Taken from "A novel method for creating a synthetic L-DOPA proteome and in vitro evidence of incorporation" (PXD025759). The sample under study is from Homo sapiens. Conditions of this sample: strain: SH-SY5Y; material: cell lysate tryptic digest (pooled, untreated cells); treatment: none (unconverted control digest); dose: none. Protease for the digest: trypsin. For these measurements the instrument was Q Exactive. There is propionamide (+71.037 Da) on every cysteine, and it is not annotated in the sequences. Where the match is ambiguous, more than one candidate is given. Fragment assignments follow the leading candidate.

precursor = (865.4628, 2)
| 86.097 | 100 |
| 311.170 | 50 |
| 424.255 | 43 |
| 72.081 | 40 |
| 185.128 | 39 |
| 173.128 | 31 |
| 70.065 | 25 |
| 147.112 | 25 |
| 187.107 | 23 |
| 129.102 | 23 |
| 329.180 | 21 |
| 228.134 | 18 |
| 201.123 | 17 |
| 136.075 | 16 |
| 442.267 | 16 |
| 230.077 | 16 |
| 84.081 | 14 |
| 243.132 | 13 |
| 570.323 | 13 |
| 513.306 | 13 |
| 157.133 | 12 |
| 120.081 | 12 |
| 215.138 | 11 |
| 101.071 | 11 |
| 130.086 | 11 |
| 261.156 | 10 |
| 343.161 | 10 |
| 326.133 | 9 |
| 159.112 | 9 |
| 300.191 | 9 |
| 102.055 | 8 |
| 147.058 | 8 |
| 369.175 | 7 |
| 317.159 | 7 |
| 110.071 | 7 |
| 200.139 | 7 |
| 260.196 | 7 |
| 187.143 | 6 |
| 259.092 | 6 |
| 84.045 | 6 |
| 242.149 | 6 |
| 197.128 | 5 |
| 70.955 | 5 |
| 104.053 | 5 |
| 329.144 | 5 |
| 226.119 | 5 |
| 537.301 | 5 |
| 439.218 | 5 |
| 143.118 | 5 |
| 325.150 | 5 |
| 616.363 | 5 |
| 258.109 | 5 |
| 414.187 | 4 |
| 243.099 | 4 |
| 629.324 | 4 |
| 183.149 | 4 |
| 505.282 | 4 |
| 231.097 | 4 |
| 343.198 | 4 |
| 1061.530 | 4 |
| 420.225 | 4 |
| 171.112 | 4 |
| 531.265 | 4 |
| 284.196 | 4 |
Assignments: 86.097 immonium L/I, 311.170 b3-18, 424.255 b4-18, 72.081 immonium V, 185.128 int IA, 173.128 int VT-28, 70.065 immonium P, 147.112 y1, 187.107 int SV, 129.102 y1-18, 329.180 b3, 228.134 b2, 201.123 int VT, 442.267 b4, 84.081 immonium K-17, 570.323 b6, 513.306 b5, 157.133 int IA-28, 215.138 int IT, 101.071 immonium Q, 130.086 y1-17, 159.112 int SV-28, 102.055 immonium E, 200.139 a2, 187.143 int IT-28, 84.045 immonium E-18, 242.149 int IAG, 197.128 int VP, 226.119 int PQ, 231.097 int TE, 343.198 int TIAG, 1061.530 y9, 420.225 y3, 531.265 y9^2+
Possible peptides:
1) [+43.0058]-AITIAGVPQSVTECVK 90%
Modified residues: carbamylation on the N-terminus | Theoretical neutral mass: 1728.9080 Da | Precursor mass error: +1.7 ppm | Intensity explained: 75% | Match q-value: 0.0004 | Protein: Poly(rC)-binding protein 1 (PCBP1, Q15365) | Residues: 145-160 | Taxon: Homo sapiens | Precursor neutral mass: 1728.911 Da